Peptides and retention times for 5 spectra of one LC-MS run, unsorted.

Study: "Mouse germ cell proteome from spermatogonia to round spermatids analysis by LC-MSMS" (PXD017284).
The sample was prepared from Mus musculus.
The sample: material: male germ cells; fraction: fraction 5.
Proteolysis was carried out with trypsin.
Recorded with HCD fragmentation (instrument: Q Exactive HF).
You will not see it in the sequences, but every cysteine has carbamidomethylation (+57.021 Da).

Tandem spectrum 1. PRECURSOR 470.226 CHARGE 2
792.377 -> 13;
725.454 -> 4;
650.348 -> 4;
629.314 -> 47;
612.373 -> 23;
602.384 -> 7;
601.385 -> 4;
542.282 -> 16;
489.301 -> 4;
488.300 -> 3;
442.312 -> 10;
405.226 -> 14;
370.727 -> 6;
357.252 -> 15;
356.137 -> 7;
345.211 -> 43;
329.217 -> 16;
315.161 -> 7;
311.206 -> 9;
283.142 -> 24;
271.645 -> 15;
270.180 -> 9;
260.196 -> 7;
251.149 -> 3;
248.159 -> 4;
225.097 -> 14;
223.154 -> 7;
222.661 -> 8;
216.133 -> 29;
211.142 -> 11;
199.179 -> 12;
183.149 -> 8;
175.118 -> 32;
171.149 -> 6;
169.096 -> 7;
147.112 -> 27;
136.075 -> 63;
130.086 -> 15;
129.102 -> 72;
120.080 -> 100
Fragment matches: immonium F (120.080), immonium Y (136.075), y1 (175.118), int. SH (225.097), y4^2 (271.645), a2 (283.142), y5^2 (315.161), int. SHM (356.137), y3 (405.226), y4 (542.282), y5 (629.314), y6 (792.377)
Top hit: FYSHMVR
Assignment confidence: confident
Retention time: 24.2 min

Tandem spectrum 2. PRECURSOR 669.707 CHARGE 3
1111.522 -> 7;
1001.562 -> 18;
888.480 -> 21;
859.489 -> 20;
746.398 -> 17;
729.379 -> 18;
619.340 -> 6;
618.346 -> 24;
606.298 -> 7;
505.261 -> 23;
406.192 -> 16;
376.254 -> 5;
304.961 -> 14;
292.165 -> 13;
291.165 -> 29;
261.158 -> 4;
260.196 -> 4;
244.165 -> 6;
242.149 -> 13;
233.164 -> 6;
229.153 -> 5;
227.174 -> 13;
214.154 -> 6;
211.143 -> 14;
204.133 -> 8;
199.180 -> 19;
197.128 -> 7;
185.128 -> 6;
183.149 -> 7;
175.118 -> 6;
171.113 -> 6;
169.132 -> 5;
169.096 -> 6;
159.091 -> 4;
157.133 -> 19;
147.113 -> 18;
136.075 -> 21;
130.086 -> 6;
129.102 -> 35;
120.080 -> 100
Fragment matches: immonium F (120.080), y1-H2O (129.102), y1-NH3 (130.086), immonium Y (136.075), y1 (147.113), a2 (157.133), int. PV-CO (169.132), b2 (185.128), int. PV (197.128), y2 (204.133), int. LQ-CO (214.154), int. LF-CO (233.164), int. LQ (242.149), int. LF (261.158), y3 (291.165), int. YK (292.165), y4 (406.192), y5 (505.261), y6 (618.346), y7-NH3 (729.379), y7 (746.398), y8 (859.489), b8 (888.480), b9 (1001.562)
Top hit: ALYKPVTDLFLQLVDSGK
Assignment confidence: confident
Retention time: 84.5 min

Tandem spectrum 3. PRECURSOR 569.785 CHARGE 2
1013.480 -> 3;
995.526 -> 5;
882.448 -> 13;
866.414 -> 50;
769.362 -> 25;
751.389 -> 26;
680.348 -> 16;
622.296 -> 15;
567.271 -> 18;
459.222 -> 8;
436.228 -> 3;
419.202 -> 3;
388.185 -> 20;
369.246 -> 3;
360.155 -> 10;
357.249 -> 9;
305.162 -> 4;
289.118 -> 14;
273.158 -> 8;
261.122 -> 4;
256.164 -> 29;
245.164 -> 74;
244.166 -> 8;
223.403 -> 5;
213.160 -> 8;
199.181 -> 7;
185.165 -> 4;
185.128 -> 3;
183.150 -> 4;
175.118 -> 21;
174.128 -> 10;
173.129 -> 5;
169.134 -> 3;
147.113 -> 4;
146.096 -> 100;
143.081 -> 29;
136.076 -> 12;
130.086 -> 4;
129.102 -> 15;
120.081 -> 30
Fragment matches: immonium F (120.081), y1 (175.118), int. AI (185.128), a2 (245.164), b2 (273.158), y2-NH3 (305.162), b3 (388.185), y3-NH3 (419.202), y3 (436.228), b4 (459.222), y4 (567.271), y5 (680.348), y6 (751.389), y7 (866.414), y8 (1013.480)
Top hit: (+26)-VFDAIMNFR
Assignment confidence: fairly confident
Retention time: 84.8 min

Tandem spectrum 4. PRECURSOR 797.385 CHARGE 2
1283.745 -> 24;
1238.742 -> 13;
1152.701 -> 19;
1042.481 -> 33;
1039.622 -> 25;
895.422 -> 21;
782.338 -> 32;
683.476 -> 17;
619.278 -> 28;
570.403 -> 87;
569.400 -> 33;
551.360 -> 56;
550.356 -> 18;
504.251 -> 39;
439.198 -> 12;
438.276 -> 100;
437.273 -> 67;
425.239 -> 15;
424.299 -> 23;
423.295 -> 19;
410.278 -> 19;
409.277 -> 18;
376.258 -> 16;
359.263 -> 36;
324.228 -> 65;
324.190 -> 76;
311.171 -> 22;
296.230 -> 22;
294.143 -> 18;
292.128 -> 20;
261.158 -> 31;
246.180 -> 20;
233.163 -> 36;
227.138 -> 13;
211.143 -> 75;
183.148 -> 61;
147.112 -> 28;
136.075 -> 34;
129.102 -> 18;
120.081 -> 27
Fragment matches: immonium F (120.081), immonium Y (136.075), a2 (233.163), b2 (261.158), int. FYQ (439.198), y4 (504.251), y5 (619.278), y6 (782.338), y7 (895.422), y8 (1042.481)
Top hit: IFYQFLYN(deam)NNTR
Assignment confidence: fairly confident
Retention time: 73.4 min

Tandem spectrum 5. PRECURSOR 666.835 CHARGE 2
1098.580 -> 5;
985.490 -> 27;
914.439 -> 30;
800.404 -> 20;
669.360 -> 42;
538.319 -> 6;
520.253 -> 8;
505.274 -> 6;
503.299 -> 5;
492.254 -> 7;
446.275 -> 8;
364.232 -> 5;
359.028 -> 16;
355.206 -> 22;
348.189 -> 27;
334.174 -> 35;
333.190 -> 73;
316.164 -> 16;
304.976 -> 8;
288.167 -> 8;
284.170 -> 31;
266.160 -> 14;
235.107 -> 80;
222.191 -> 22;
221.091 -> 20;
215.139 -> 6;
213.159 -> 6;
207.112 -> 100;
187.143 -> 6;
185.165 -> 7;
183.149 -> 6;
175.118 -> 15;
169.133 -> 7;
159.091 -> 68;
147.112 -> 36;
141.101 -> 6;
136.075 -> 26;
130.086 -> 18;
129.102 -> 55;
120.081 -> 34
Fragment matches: immonium F (120.081), y1-H2O (129.102), y1-NH3 (130.086), y1 (147.112), a2 (207.112), b2 (235.107), y2-H2O (266.160), y2 (284.170), b3 (348.189), y3 (355.206), y7 (669.360), y8 (800.404), y9 (914.439), y10 (985.490), y11 (1098.580)
Top hit: SFLANMGGTVAHK
Assignment confidence: confident
Retention time: 46.1 min